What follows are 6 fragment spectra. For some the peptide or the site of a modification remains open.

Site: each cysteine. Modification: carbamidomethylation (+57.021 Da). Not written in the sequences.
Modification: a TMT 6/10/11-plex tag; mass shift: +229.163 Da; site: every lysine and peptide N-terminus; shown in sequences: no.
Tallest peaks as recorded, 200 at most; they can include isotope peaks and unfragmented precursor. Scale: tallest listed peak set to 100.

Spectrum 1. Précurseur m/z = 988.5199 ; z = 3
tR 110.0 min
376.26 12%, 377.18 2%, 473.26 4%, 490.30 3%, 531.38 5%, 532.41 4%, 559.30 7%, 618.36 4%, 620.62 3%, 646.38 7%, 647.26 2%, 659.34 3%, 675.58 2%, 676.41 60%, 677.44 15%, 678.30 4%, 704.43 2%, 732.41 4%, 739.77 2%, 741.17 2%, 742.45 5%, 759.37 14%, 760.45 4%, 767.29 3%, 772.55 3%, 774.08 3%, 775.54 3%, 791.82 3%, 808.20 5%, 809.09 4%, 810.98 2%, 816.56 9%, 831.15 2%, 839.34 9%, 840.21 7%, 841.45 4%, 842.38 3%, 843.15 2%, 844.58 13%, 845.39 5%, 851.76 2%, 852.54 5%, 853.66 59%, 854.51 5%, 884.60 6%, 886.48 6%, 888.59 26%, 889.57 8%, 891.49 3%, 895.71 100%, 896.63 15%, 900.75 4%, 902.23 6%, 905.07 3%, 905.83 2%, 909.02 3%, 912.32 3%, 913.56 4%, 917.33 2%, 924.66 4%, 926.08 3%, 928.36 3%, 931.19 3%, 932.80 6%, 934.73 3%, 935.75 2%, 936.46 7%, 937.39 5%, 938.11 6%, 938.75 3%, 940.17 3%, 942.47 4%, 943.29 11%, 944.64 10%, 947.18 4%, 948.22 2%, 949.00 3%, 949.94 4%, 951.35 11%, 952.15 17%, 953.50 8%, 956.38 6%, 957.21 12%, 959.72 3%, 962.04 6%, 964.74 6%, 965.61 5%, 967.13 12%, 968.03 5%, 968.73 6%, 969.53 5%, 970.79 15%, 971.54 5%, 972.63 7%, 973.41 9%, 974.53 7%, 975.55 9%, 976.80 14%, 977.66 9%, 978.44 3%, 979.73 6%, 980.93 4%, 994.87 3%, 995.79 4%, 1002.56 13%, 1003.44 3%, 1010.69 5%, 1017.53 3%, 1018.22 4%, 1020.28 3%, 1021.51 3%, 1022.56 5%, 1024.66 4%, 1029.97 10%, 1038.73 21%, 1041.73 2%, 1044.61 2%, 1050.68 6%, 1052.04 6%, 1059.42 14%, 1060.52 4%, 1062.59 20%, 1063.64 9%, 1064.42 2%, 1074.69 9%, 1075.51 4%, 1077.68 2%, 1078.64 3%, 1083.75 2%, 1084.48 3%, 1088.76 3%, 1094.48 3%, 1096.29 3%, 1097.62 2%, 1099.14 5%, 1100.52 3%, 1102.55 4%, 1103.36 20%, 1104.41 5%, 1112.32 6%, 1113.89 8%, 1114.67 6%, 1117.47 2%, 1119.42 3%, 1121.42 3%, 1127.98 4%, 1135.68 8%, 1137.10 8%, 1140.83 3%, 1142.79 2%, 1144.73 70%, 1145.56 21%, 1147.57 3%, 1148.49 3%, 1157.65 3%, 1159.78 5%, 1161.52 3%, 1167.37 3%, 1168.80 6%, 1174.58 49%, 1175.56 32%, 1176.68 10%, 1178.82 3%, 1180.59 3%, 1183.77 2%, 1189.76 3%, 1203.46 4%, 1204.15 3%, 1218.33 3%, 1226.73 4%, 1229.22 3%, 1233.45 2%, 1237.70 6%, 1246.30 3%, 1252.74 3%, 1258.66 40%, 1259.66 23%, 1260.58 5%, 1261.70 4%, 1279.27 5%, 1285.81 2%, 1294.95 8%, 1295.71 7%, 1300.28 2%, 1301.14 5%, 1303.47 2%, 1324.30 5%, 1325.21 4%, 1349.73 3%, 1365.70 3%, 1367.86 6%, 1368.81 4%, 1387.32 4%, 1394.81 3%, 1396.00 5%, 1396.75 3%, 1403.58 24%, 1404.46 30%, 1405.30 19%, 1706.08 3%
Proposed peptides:
1) SNQSLGWGDSSKPVSSPDWNK | 0.99
Precursor mass error: -0.5 ppm | Explained intensity: 46% | From protein: Trinucleotide repeat-containing gene 6A protein (TNRC6A, Q8NDV7) | Position in protein: 928-948 | Taxon: Homo sapiens
Ions assigned: 376.26 y(1), 377.18 y(1) M+1, 490.30 y(2), 559.30 b(3), 646.38 b(4), 647.26 b(4) M+1, 676.41 y(3), 677.44 y(3) M+1, 759.37 b(5), 760.45 b(5) M+1, 816.56 b(6), 844.58 b(12)-H2O^2, 853.66 b(12)^2, 888.59 y(5), 889.57 y(5) M+1, 895.71 y(12)^2, 951.35 b(14)^2, 975.55 y(6), 1002.56 b(7), 1003.44 b(7) M+1, 1038.73 b(16)^2, 1059.42 b(8), 1060.52 b(8) M+1, 1062.59 y(7), 1063.64 y(7) M+1, 1074.69 y(15)^2, 1103.36 y(16)^2, 1135.68 b(18)-H2O^2, 1144.73 b(18)^2, 1174.58 b(9), 1175.56 b(9) M+1, 1258.66 y(9), 1259.66 y(9) M+1, 1294.95 b(20)^2

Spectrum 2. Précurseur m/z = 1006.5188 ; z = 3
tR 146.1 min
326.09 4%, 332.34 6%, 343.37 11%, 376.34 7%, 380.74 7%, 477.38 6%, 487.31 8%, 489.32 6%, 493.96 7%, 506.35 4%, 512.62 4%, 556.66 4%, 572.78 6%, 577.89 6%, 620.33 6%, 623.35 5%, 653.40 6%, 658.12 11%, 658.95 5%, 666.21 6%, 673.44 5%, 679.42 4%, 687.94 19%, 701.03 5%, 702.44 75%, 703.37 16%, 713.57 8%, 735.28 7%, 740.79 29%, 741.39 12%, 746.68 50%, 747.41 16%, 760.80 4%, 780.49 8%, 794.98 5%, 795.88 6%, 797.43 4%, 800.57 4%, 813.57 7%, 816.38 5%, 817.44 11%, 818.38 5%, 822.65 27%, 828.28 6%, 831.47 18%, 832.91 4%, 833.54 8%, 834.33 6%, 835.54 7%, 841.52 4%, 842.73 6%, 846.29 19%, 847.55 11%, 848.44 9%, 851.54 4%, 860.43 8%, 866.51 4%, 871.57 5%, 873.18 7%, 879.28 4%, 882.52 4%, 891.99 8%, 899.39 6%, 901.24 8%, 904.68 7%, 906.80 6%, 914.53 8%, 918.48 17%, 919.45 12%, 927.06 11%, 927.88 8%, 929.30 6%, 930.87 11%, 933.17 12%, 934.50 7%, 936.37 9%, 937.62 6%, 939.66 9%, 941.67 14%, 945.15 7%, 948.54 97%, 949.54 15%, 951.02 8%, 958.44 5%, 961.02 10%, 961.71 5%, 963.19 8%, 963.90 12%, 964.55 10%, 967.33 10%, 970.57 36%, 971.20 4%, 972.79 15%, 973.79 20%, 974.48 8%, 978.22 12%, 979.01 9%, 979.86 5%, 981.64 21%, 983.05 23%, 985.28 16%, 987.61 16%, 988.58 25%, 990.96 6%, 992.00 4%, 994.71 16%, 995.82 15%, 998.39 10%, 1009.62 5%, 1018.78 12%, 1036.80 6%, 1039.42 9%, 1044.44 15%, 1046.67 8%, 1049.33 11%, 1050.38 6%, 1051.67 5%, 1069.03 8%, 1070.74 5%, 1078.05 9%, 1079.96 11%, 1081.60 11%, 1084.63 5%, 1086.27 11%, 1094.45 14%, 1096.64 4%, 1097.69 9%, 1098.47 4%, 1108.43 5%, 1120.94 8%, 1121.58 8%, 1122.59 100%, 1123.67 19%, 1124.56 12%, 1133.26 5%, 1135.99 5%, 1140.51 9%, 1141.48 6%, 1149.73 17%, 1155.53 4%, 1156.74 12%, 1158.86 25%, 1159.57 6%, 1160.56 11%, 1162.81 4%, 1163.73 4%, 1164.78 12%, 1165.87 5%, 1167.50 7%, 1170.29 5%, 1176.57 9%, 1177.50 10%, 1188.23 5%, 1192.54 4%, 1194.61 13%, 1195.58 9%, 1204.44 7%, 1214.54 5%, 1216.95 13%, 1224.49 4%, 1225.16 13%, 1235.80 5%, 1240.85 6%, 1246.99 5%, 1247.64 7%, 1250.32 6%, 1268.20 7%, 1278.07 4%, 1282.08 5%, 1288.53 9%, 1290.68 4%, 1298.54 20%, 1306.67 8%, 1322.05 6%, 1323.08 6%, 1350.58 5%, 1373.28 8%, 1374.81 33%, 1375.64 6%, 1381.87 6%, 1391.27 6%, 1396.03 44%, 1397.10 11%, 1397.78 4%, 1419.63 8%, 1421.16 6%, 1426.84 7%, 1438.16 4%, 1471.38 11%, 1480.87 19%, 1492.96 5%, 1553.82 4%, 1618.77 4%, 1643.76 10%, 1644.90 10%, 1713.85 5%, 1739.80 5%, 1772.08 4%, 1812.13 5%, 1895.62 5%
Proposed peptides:
1) FNLNQYLPNFYPLDMSEPQTK | 0.99
Precursor mass error: -2.1 ppm | Explained intensity: 27% | From protein: Protocadherin Fat 1 (FAT1, Q14517) | Position in protein: 4484-4504 | Taxon: Homo sapiens
Ions assigned: 376.34 y(1), 477.38 y(2), 687.94 y(10)^2, 702.44 y(4), 703.37 y(4) M+1, 741.39 b(10)^2, 822.65 b(11)^2, 831.47 y(5), 918.48 y(6), 919.45 y(6) M+1, 948.54 y(14)^2, 985.28 b(14)^2, 1009.62 b(6), 1122.59 b(7), 1123.67 b(7) M+1, 1149.73 b(17)-H2O^2, 1158.86 b(17)^2, 1374.81 y(10), 1375.64 y(10) M+1, 1480.87 b(10), 1643.76 b(11), 1644.90 b(11) M+1

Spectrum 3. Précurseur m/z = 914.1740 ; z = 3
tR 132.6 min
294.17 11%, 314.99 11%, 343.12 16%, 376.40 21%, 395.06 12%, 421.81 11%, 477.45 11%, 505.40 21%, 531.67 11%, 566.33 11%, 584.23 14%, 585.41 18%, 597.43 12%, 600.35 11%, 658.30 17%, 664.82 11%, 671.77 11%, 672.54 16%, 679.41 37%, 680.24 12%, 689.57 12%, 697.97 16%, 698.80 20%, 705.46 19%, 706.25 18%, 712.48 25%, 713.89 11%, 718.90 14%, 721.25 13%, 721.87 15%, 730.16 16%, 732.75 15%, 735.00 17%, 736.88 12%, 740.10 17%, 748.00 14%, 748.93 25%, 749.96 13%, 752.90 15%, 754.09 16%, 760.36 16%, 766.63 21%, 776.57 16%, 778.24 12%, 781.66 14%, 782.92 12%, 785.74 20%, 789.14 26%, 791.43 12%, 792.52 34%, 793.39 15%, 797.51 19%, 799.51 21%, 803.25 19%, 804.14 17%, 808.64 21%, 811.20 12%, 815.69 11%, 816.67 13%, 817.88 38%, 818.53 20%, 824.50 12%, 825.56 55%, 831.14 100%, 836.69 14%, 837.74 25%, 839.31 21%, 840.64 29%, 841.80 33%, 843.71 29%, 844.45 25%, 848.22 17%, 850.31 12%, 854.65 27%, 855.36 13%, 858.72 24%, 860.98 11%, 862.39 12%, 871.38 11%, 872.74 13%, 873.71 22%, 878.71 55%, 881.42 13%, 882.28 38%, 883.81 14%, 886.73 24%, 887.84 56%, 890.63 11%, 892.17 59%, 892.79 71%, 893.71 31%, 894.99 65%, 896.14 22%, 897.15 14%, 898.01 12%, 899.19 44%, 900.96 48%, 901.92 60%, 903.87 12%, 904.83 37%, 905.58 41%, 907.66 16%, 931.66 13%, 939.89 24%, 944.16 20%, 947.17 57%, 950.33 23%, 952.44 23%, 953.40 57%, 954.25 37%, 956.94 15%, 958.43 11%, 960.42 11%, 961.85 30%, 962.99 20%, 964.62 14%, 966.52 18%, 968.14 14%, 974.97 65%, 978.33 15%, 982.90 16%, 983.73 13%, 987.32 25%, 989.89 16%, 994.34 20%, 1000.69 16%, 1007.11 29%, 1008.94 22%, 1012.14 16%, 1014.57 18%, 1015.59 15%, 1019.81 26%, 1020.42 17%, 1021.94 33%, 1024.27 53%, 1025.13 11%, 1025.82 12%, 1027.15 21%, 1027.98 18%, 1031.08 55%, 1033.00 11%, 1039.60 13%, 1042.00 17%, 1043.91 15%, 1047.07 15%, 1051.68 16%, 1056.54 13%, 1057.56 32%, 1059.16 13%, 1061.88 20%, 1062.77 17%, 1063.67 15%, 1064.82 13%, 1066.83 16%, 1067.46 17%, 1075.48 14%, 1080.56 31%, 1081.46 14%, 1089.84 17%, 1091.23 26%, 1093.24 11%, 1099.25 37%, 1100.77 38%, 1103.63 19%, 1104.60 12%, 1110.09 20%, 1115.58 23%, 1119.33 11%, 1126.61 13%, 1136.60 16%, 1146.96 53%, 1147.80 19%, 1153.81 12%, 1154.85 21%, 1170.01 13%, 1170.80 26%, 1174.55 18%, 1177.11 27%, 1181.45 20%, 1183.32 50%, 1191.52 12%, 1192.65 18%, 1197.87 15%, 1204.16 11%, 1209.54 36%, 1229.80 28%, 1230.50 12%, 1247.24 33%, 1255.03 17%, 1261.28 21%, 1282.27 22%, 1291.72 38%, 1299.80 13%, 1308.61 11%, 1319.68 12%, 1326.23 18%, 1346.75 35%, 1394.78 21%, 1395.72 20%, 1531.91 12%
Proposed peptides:
1) IGALQLQLSQLHEQCSSLEK | 0.99
Precursor mass error: +0.2 ppm | Explained intensity: 15% | From protein: RUN and FYVE domain-containing protein 1 (RUFY1, Q96T51) | Position in protein: 530-549 | Taxon: Homo sapiens
Ions assigned: 343.12 b(1), 376.40 y(1), 505.40 y(2), 697.97 b(11)^2, 705.46 y(4), 712.48 b(5), 766.63 b(12)^2, 792.52 y(5), 793.39 y(5) M+1, 825.56 b(6), 831.14 b(13)^2, 952.44 y(6), 974.97 b(15)^2, 1066.83 b(8), 1080.56 y(7), 1081.46 y(7) M+1, 1153.81 b(9), 1183.32 b(19)^2, 1209.54 y(8), 1346.75 y(9), 1394.78 b(11), 1395.72 b(11) M+1, 1531.91 b(12)

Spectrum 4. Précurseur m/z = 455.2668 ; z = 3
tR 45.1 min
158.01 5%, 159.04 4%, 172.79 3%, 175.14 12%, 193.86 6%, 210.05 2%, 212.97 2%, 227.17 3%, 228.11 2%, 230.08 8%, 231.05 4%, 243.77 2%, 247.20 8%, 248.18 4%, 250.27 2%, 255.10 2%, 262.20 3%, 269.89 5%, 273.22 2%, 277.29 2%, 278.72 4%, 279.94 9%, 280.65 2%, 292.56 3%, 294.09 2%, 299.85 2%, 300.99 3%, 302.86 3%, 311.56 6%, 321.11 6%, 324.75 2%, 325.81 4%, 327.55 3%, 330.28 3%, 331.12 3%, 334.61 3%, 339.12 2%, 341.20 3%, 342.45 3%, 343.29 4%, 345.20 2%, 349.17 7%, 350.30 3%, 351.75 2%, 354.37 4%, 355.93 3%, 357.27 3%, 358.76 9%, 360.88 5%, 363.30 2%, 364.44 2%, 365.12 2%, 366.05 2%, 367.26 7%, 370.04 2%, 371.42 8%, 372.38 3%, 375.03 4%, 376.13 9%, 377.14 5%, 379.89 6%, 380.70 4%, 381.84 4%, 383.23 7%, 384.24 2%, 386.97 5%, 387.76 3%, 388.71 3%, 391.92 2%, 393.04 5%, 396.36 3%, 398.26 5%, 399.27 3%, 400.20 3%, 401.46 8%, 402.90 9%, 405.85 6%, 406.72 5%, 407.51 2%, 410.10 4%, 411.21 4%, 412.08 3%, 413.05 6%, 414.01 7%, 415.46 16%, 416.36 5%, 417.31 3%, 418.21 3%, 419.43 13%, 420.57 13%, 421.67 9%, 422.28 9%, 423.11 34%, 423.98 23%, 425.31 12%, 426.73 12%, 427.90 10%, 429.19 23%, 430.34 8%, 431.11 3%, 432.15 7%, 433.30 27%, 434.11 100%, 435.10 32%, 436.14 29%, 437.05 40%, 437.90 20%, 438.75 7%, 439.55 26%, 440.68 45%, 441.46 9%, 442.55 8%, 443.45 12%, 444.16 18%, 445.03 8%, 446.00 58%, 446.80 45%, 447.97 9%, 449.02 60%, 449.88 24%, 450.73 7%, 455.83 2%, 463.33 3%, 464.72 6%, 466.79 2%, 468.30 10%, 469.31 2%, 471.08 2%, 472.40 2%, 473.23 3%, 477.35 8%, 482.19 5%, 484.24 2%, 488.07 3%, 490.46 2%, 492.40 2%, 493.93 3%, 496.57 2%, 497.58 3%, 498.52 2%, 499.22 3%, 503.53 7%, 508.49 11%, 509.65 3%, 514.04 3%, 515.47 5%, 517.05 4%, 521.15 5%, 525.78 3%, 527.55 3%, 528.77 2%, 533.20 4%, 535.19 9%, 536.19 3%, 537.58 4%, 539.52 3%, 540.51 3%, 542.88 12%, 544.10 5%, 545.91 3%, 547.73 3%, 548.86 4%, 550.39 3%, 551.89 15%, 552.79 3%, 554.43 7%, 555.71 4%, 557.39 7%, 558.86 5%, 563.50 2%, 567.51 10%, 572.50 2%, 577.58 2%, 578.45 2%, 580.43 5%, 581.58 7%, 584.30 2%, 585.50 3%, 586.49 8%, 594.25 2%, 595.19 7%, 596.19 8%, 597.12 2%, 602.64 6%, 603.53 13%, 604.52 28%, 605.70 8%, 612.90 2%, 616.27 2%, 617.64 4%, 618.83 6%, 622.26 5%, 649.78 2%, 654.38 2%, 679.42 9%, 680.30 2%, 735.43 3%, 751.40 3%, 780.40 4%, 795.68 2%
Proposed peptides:
1) RVVTGSVSSSR | 0.99
Precursor mass error: +0.3 ppm | Explained intensity: 9% | From protein: Serine/threonine-protein kinase Nek4 (NEK4, P51957) | Position in protein: 591-601 | Taxon: Homo sapiens
Ions assigned: 175.14 y(1), 415.46 b(6)^2, 440.68 y(9)^2, 468.30 b(2)-NH3, 469.31 b(2)-NH3 M+1, 508.49 b(8)^2, 535.19 y(5), 536.19 y(5) M+1, 551.89 b(9)^2, 679.42 y(7), 680.30 y(7) M+1

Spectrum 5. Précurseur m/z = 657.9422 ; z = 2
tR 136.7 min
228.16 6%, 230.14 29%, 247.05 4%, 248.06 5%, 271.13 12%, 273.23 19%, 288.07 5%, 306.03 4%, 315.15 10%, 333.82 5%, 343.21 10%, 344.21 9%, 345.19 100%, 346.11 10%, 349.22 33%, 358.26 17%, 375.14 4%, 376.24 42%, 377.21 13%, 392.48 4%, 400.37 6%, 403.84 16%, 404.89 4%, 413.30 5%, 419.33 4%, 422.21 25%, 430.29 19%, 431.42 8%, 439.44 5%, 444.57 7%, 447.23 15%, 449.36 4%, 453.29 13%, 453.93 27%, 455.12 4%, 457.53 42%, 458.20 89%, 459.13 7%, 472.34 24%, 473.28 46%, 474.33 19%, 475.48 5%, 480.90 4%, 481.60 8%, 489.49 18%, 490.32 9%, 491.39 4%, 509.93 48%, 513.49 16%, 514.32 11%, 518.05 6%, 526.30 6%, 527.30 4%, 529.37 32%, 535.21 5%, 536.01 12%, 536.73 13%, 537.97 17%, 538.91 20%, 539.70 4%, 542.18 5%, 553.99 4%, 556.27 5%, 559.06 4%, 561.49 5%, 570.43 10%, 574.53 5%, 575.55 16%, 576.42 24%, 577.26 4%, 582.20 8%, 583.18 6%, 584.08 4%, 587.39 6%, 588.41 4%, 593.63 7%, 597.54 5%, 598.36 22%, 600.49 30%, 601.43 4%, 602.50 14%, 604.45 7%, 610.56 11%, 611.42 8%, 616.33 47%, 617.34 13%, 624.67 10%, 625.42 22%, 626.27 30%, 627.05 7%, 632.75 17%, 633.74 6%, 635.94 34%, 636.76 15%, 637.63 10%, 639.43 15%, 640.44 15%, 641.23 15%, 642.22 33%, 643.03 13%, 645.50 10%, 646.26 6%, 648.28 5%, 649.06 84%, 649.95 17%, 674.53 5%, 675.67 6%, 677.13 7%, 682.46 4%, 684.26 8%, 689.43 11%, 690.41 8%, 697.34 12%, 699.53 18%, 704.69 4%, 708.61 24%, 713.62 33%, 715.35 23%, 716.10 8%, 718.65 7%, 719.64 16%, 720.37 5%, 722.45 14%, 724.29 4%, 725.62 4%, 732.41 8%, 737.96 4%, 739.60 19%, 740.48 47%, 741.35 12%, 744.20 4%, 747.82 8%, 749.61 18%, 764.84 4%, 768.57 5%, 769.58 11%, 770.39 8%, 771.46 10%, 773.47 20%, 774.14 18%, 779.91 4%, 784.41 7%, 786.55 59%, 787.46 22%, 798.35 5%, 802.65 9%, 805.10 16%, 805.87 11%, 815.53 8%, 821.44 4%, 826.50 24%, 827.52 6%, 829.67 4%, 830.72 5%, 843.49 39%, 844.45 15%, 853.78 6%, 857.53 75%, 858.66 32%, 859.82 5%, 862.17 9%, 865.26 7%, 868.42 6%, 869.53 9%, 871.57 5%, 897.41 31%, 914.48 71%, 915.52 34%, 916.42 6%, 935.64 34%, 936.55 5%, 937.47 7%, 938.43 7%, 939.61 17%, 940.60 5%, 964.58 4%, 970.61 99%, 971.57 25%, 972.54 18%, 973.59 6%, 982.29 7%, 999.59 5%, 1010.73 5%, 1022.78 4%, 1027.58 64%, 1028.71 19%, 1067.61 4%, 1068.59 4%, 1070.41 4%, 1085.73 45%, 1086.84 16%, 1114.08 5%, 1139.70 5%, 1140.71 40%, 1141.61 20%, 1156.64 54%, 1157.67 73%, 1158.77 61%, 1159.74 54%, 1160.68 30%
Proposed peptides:
1) LEQLILK | 0.75
2) LEQLLIK | 0.10
The sequence fits with Ile and with Leu.
Ions assigned (top candidate): 315.15 a(1), 343.21 b(1), 358.26 y(1)-H2O or y(4)^2, 376.24 y(1), 377.21 y(1) M+1, 472.34 b(2), 489.49 y(2), 600.49 b(3), 601.43 b(3) M+1, 602.50 y(3), 649.06 precursor-H2O^2, 713.62 b(4), 715.35 y(4), 826.50 b(5), 827.52 b(5) M+1, 843.49 y(5), 844.45 y(5) M+1, 939.61 b(6), 940.60 b(6) M+1

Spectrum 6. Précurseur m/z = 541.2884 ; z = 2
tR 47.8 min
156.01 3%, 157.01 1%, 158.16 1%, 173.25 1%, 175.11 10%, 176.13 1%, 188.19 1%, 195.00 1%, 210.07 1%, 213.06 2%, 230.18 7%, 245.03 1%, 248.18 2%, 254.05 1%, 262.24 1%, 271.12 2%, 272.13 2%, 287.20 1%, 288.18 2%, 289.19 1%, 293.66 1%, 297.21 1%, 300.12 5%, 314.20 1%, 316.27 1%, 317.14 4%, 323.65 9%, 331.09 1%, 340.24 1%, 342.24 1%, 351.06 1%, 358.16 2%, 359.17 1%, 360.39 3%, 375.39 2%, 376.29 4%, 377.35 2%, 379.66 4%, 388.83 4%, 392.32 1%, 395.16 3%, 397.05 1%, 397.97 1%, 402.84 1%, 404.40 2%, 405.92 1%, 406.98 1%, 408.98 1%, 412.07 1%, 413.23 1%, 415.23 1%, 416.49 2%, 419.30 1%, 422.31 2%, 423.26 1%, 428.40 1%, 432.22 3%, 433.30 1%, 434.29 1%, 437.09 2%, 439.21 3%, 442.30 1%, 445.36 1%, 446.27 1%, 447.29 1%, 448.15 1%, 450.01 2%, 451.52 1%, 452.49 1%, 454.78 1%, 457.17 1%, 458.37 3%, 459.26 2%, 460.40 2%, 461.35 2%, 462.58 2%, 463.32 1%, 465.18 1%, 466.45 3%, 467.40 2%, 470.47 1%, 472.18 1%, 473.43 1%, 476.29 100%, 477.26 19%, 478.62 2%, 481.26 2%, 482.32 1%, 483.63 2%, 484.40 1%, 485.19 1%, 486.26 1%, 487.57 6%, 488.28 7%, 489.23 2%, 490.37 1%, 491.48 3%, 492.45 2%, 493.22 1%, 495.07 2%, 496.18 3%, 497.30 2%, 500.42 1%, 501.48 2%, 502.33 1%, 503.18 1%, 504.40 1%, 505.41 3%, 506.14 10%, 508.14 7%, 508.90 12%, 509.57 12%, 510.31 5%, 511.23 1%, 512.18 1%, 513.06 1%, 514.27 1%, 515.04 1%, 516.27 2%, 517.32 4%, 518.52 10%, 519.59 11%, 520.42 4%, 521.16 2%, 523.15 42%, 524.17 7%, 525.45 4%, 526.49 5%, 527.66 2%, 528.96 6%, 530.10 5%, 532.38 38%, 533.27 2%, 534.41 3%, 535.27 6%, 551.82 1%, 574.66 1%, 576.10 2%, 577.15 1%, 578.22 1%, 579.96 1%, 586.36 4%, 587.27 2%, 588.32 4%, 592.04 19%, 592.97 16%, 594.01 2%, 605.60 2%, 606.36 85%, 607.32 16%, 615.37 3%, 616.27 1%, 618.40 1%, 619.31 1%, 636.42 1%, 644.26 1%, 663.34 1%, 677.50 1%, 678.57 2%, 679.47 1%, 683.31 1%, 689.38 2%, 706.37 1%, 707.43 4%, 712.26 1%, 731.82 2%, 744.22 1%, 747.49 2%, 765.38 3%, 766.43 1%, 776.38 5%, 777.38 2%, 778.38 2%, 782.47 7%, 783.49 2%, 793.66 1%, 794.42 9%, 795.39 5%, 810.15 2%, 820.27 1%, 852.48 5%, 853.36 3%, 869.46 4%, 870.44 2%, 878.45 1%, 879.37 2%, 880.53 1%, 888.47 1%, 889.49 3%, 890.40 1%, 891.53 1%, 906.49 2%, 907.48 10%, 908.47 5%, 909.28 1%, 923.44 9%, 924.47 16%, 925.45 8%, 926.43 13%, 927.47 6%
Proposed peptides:
1) SSSDTSIR | 0.99
Precursor mass error: +0.8 ppm | Explained intensity: 40% | From protein: Kinesin-like protein KIF14 (KIF14, Q15058) | Position in protein: 1119-1126 | Taxon: Homo sapiens
Ions assigned: 175.11 y(1), 317.14 b(1), 376.29 a(2), 404.40 b(2), 458.37 y(4)-H2O, 476.29 y(4), 477.26 y(4) M+1, 532.38 precursor-H2O^2, 588.32 b(4)-H2O, 606.36 b(4), 607.32 b(4) M+1, 689.38 b(5)-H2O, 707.43 b(5), 765.38 y(7), 766.43 y(7) M+1, 776.38 b(6)-H2O, 777.38 b(6)-H2O M+1, 794.42 b(6), 795.39 b(6) M+1, 889.49 b(7)-H2O, 890.40 b(7)-H2O M+1, 907.48 b(7), 908.47 b(7) M+1

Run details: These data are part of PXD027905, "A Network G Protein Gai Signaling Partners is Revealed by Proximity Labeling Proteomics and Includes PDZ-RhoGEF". Source species: Homo sapiens. Protein digestion was performed with trypsin. Fragmentation was carried out by CID, with Orbitrap Fusion as the instrument. Fragments were measured at unit resolution, so match them within 0.5 m/z.